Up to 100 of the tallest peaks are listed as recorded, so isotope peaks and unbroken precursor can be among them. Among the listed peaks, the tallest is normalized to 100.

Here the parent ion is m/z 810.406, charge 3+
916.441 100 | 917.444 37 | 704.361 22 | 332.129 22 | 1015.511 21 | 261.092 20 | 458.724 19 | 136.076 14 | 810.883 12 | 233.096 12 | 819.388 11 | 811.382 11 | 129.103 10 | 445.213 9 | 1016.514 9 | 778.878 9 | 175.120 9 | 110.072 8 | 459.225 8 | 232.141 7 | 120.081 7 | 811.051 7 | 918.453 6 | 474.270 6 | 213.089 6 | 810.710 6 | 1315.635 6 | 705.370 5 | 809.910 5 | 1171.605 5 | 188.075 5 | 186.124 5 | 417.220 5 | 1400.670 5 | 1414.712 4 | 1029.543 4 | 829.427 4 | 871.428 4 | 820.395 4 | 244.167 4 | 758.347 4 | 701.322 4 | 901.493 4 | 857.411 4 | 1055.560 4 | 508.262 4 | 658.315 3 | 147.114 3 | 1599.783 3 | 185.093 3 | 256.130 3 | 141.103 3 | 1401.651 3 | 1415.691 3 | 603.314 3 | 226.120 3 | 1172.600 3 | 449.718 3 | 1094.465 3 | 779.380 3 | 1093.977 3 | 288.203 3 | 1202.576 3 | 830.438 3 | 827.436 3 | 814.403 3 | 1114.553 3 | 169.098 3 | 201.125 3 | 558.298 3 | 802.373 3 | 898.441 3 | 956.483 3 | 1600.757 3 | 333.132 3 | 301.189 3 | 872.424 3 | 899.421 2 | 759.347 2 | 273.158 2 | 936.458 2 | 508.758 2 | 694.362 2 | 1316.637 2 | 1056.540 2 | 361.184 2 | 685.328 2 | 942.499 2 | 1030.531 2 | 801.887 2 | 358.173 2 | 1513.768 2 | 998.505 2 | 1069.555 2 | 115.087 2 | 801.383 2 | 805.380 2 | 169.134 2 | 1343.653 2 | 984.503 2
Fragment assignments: y1 +R 175.120, y2 +G 232.141, y3 +E 361.184, y4 +L 474.270, y5 +E 603.314, y6 +T 704.361, y7 +D 819.388, y8 +P 916.441, y8 2+ 458.724, y9 +V 1015.511, y9 2+ 508.262, y11 +GV 1171.605, y13 +GD 1343.653, y14 +G 1400.670, y16 +AQ 1599.783, y18 2+ +SK[+57.0215] 936.458, b2 +ME 261.092, b3 +A 332.129, b4 +L 445.213, b5 +I 558.298, b8 +SK[+57.0215]A 901.493, b9 +Q 1029.543, b13 1315.635, b13 2+ 658.315, b14 +V 1414.712, b15 +V 1513.768, y7-H2O 801.383, y8-H2O 898.441, y8-NH3 899.421, y8-H2O 2+ 449.718, y19-NH3 2+ 984.503, a2 233.096, a4 417.220, PD-CO internal 185.093, IS internal 201.125, PD internal 213.089, SK[+57.0215] internal 273.158, b3 M+1 333.132, y8 2+ M+1 459.225, y6 M+1 705.370, y7 M+1 820.395, y8 M+1 917.444, y8 M+2 918.453, y9 M+1 1016.514, y11 M+1 1172.600, b13 M+1 1316.637
Putative peptide: MEALISK[+57.0215]AQGGDGVVPDTELEGR
Probability correct: 70%
Precursor neutral mass: 2428.196 Da

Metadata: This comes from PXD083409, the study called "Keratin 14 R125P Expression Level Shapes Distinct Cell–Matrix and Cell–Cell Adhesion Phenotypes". Sample origin: Homo sapiens. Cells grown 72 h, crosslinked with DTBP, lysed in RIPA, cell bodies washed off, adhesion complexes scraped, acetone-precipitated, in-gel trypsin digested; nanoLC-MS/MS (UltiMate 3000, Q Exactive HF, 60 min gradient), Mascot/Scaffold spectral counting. Sample conditions: material: integrin adhesion complexes from keratinocytes; time: 72 h culture; extract: DTBP-crosslinked integrin adhesion complex isolation, in-gel trypsin digestion. Cleaved with trypsin. Spectra from Q Exactive HF.